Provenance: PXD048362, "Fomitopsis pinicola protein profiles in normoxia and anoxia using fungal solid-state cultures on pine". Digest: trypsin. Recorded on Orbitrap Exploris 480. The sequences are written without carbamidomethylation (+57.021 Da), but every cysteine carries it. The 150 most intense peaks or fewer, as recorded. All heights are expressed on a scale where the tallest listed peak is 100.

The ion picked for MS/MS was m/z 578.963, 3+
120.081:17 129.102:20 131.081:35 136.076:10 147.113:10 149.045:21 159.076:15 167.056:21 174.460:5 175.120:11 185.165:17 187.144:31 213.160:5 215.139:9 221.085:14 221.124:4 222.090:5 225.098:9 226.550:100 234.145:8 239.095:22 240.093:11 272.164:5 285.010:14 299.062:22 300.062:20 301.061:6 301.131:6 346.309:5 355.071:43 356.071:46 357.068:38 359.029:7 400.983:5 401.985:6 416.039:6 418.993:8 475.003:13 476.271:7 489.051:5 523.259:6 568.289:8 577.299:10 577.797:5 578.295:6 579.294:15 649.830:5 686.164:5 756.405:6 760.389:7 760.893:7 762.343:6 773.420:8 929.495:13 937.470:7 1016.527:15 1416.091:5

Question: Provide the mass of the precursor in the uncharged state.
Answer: By the relation M = (m/z − 1.00728) × 3, M is 1733.867 Da.

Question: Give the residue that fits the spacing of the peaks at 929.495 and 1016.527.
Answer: The match is serine (S): gap 87.032, residue mass 87.032.

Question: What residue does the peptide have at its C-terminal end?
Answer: K (lysine).

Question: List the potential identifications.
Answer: SAIFYHSPDQLEISK
Confidence in the match: 0.99
Other contenders: none

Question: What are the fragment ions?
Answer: 120.08 = immonium F | 129.10 = y1-H2O | 131.08 = a2 | 136.08 = immonium Y | 147.11 = y1 | 159.08 = b2 | 234.15 = y2 | 272.16 = b3 | 476.27 = y4 | 568.29 = y10-H2O^2+ | 577.30 = y10^2+ | 577.80 = y10^2+ isotope | 578.30 = y10^2+ 2nd isotope | 929.50 = y8 | 1016.53 = y9

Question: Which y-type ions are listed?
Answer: y1, y2, y4, y8, y9 and y10.

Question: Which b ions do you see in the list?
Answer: b2 and b3.

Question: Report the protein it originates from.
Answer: peptide-methionine (S)-S-oxide reductase (FOMPIDRAFT_1023978, S8FNS7, Fomitopsis schrenkii), residues 108 to 122.

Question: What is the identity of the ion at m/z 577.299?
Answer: The m/z 577.299 peak is y10^2+, meaning the last 10 residues (HSPDQLEISK), charge 2+.